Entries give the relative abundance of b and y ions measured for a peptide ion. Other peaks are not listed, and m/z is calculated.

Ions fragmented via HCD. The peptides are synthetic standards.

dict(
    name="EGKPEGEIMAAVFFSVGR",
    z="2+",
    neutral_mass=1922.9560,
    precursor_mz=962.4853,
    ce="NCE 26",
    x=[175.119, 232.140, 315.166, 418.241, 541.262, 565.309, 712.378, 727.326, 805.406, 811.446, 840.410, 869.453, 882.483, 897.964, 971.450, 1042.487, 1084.561, 1197.645, 1212.593, 1326.688, 1383.709, 1609.804],
    int=[0.21, 0.16, 0.38, 0.09, 0.21, 0.07, 0.34, 0.07, 1.00, 0.21, 0.22, 0.49, 0.24, 0.21, 0.09, 0.08, 0.48, 0.26, 0.16, 0.06, 0.23, 0.71],
    annotation=["y1", "y2", "b3", "y4", "b5", "y5", "y6", "b7", "y15^2", "y7", "b8", "y16^2", "y8", "y17^2", "b9", "b10", "y10", "y11", "b12", "y12", "y13", "y15"]
)

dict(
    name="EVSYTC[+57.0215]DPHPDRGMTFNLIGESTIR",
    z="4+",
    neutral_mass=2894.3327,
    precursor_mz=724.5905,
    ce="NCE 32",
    x=[175.119, 229.118, 316.150, 389.251, 476.283, 605.325, 648.663, 662.347, 681.014, 691.361, 719.357, 772.700, 775.431, 797.922, 806.383, 855.436, 860.737, 888.515, 889.748, 903.962, 947.398, 972.491, 1002.558, 1021.018, 1078.531, 1158.547, 1209.070],
    int=[0.26, 0.17, 0.04, 0.03, 0.16, 0.10, 0.06, 1.00, 0.16, 0.06, 0.10, 0.07, 0.39, 0.06, 0.24, 0.05, 0.07, 0.14, 0.16, 0.66, 0.12, 0.12, 0.08, 0.47, 0.05, 0.04, 0.06],
    annotation=["y1", "b2", "b3", "y3", "y4", "y5", "y17^3", "y6", "y18^3", "y12^2", "y19^3", "y20^3", "y7", "y14^2", "y21^3", "y15^2", "y22^3", "y8", "y23^3", "y16^2", "b16^2", "y17^2", "y9", "y18^2", "y19^2", "y20^2", "y21^2"]
)

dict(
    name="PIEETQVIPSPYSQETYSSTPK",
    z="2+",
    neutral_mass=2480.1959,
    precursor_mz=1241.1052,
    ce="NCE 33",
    x=[211.144, 244.166, 340.187, 345.213, 432.245, 469.229, 519.277, 570.277, 682.341, 698.336, 783.388, 797.404, 910.488, 912.431, 1040.490, 1127.521, 1387.638, 1474.670, 1571.722, 1684.807, 1783.875],
    int=[0.17, 0.14, 0.36, 0.03, 0.02, 0.49, 0.09, 0.24, 0.11, 0.54, 0.12, 0.57, 0.12, 0.07, 0.04, 0.08, 0.17, 0.05, 1.00, 0.22, 0.04],
    annotation=["b2", "y2", "b3", "y3", "y4", "b4", "y5", "b5", "y6", "b6", "y7", "b7", "b8", "y8", "y9", "y10", "y12", "y13", "y14", "y15", "y16"]
)

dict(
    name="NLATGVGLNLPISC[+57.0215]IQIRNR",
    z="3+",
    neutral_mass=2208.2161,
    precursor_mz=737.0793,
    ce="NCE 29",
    x=[175.119, 228.134, 299.171, 400.219, 457.241, 628.848, 685.390, 742.412, 798.954, 827.464, 876.999, 905.509, 956.033, 991.552, 1046.552],
    int=[0.08, 0.62, 0.29, 0.10, 0.09, 0.11, 0.06, 0.27, 0.12, 0.85, 0.32, 0.60, 1.00, 0.95, 0.05],
    annotation=["y1", "b2", "b3", "b4", "b5", "y10^2", "y11^2", "y12^2", "y13^2", "y14^2", "y15^2", "y16^2", "y17^2", "y18^2", "y8"]
)

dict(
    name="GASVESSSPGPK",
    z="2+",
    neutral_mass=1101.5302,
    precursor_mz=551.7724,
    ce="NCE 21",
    x=[216.098, 315.166, 398.240, 444.209, 485.272, 487.743, 572.304, 659.336, 788.378, 887.447],
    int=[0.18, 0.24, 0.11, 0.10, 0.15, 0.36, 0.22, 0.56, 1.00, 0.15],
    annotation=["b3", "b4", "y4", "b5", "y5", "y10^2", "y6", "y7", "y8", "y9"]
)

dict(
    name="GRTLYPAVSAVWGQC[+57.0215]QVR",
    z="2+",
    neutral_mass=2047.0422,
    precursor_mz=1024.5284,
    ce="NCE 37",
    x=[175.119, 214.130, 274.187, 315.178, 402.246, 428.262, 562.277, 591.325, 651.354, 690.335, 747.357, 759.415, 858.483, 933.436, 945.515, 1016.552, 1032.504, 1103.542, 1115.621, 1190.573, 1289.642, 1301.700, 1358.722, 1360.679, 1457.732, 1486.780, 1620.795, 1733.879, 1834.927, 1873.938],
    int=[0.51, 0.23, 0.08, 0.14, 0.06, 0.13, 0.09, 0.31, 0.03, 0.05, 0.20, 0.08, 0.11, 0.23, 0.06, 0.34, 0.09, 0.14, 0.33, 0.32, 0.13, 0.13, 0.07, 0.07, 1.00, 0.07, 0.17, 0.05, 0.09, 0.03],
    annotation=["y1", "b2", "y2", "b3", "y3", "b4", "y4", "b5", "b12^2", "y5", "y6", "b7", "b8", "y7", "b9", "b10", "y8", "y9", "b11", "y10", "y11", "b12", "b13", "y12", "y13", "b14", "y14", "y15", "y16", "b17"]
)

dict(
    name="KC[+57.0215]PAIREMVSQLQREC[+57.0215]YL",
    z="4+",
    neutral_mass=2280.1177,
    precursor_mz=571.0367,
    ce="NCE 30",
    x=[132.102, 289.133, 295.165, 428.229, 493.749, 543.283, 566.636, 586.799, 609.650, 632.654, 648.324, 650.829, 662.994, 707.371, 717.348, 718.348, 740.340, 868.398, 948.477, 981.482, 993.987],
    int=[0.62, 0.19, 0.14, 0.03, 0.10, 0.18, 0.05, 0.10, 0.12, 0.20, 0.08, 0.28, 1.00, 0.04, 0.26, 0.14, 0.08, 0.11, 0.09, 0.03, 0.05],
    annotation=["y1", "b2", "y2", "b7^2", "b8^2", "b9^2", "b14^3", "b10^2", "b15^3", "y15^3", "y10^2", "b11^2", "b16^3", "b12^2", "b17^3", "y17^3", "y5", "y6", "y15^2", "y7", "b16^2"]
)

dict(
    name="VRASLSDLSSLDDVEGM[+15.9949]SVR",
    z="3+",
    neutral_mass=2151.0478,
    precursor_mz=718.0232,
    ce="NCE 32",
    x=[175.119, 256.177, 264.169, 274.187, 327.214, 361.219, 365.198, 397.197, 414.246, 421.740, 465.256, 508.255, 508.772, 527.330, 565.276, 614.362, 680.341, 694.319, 729.389, 729.875, 793.387, 794.397, 842.473, 908.414, 929.505, 1016.537, 1023.441, 1129.621, 1136.525, 1223.557, 1244.648, 1310.589, 1359.675, 1458.743],
    int=[0.12, 0.02, 0.01, 0.05, 0.01, 0.09, 0.08, 0.03, 0.02, 0.07, 0.07, 0.04, 0.02, 0.08, 0.46, 0.07, 0.04, 0.67, 1.00, 0.01, 0.19, 0.08, 0.32, 0.23, 0.22, 0.31, 0.47, 0.05, 0.08, 0.06, 0.07, 0.04, 0.18, 0.01],
    annotation=["y1", "b2", "b5^2", "y2", "b3", "y3", "b7^2", "y7^2", "b4", "b8^2", "b9^2", "y4", "b10^2", "b5", "y5", "b6", "b13^2", "y6", "b7", "b14^2", "y7", "b15^2", "b8", "y8", "b9", "b10", "y9", "b11", "y10", "y11", "b12", "y12", "b13", "b14"]
)

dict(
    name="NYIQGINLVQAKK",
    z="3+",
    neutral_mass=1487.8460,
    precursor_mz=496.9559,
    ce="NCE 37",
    x=[147.113, 275.208, 278.114, 346.245, 391.198, 400.753, 474.303, 485.806, 573.372, 576.278, 686.456, 800.499, 913.583, 970.604, 1098.663],
    int=[1.00, 0.39, 0.45, 0.38, 0.31, 0.04, 0.58, 0.05, 0.76, 0.08, 0.38, 0.69, 0.07, 0.74, 0.06],
    annotation=["y1", "y2", "b2", "y3", "b3", "y7^2", "y4", "y9^2", "y5", "b5", "y6", "y7", "y8", "y9", "y10"]
)

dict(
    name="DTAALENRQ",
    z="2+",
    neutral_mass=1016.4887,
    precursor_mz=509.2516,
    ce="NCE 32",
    x=[147.076, 217.082, 288.119, 303.178, 330.177, 359.156, 365.696, 417.220, 436.217, 472.240, 546.263, 601.283, 659.347, 730.384, 801.421, 871.427],
    int=[0.07, 0.30, 0.36, 0.05, 0.08, 0.28, 0.01, 0.47, 0.01, 0.02, 0.86, 0.01, 1.00, 0.85, 0.56, 0.02],
    annotation=["y1", "b2", "b3", "y2", "y5^2", "b4", "y6^2", "y3", "b8^2", "b5", "y4", "b6", "y5", "y6", "y7", "b8"]
)

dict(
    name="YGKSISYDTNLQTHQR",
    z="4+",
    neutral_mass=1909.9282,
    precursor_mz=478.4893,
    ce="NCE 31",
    x=[175.119, 303.178, 318.671, 333.177, 349.187, 391.717, 400.203, 425.874, 436.219, 440.236, 448.738, 457.716, 499.262, 508.240, 541.284, 549.303, 556.776, 564.288, 583.296, 636.335, 638.307, 669.343, 681.823, 781.882, 782.427, 896.470],
    int=[0.26, 0.34, 0.05, 0.07, 0.08, 0.27, 0.08, 0.08, 0.18, 0.46, 0.36, 0.10, 0.65, 0.11, 0.70, 0.16, 1.00, 0.08, 0.22, 0.37, 0.37, 0.69, 0.22, 0.09, 0.27, 0.09],
    annotation=["y1", "y2", "b6^2", "y8^3", "b3", "y6^2", "b7^2", "y10^3", "b4", "y3", "y7^2", "b8^2", "y8^2", "b9^2", "y4", "b5", "y9^2", "y14^3", "y15^3", "b6", "y10^2", "y5", "y11^2", "y13^2", "y6", "y7"]
)